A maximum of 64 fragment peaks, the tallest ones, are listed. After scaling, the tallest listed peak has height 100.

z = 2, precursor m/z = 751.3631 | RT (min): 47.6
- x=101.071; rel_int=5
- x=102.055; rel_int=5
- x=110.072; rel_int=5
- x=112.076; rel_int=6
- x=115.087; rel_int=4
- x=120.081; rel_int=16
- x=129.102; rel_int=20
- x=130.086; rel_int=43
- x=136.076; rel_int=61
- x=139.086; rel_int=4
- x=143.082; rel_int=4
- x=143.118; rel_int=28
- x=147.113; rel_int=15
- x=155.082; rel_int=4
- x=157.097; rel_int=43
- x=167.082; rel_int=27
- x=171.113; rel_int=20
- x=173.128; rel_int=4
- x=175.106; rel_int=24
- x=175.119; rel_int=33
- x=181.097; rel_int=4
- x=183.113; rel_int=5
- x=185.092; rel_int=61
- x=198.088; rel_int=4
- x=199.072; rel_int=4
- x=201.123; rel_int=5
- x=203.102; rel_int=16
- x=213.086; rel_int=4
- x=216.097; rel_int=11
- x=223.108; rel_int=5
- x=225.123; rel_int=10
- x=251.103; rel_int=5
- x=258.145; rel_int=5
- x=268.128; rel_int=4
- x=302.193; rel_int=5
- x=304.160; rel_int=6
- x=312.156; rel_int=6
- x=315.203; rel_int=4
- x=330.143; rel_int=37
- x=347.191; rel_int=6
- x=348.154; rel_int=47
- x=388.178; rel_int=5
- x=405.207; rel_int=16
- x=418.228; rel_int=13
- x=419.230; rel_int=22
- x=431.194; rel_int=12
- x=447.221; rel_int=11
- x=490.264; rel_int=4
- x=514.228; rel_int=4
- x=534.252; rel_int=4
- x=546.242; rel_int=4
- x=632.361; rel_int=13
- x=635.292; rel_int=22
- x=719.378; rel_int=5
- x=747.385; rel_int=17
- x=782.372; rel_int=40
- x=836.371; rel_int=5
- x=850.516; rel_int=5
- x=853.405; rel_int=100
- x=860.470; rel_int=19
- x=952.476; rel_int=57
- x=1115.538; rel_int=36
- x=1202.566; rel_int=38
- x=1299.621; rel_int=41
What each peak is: 175.119 y1, 304.160 y2, 405.207 y3, 534.252 y4, 635.292 y5, 782.372 y6, 853.405 y7, 952.476 y8, 1115.538 y9, 1202.566 y10, 1299.621 y11, 203.102 b2, 388.178 y3-NH3, 836.371 y7-NH3, 185.092 b2-H2O, 175.106 a2, 143.118 int. VA-CO, 171.113 int. VA, 223.108 int. SY-CO, 251.103 int. SY, 330.143 int. PSY-H2O, 348.154 int. PSY, 419.230 int. VAFT, 447.221 int. PSYV, 102.055 Imm-E, 120.081 Imm-F, 136.076 Imm-Y
Proposed sequence: TTPSYVAFTETER
Posterior probability: 0.99
Theoretical neutral mass: 1500.7096 Da | Precursor error: +1.3 ppm | Matched intensity: 68% | Protein: Protein heat shock protein Hsp70 (HSP70A, B7FQ84) | Location: 38-50

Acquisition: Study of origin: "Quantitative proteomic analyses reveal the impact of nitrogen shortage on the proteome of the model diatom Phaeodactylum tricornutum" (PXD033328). The sample derives from Phaeodactylum tricornutum. The sample: strain: Pt1 CCMP2561; material: cells; time: 7 days. The digest was prepared with trypsin. The mass spectrometer used was Q Exactive HF, with HCD as the fragmentation method.